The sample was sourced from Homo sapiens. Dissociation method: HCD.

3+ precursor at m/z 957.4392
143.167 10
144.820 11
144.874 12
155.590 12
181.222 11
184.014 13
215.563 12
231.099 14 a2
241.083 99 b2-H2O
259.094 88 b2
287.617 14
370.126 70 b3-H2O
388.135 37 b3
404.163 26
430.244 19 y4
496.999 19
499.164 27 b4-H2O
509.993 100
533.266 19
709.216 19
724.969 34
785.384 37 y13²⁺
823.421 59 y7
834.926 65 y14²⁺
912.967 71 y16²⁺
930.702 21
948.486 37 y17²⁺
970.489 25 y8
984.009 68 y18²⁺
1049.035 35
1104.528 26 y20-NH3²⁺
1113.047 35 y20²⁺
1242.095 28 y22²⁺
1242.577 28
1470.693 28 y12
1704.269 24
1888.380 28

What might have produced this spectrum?
1. EEEEEEEAAGVVVEEELFHQQGTPR: confident, 99%

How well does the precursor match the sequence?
+2.4 ppm, based on a calculated m/z of 957.4369.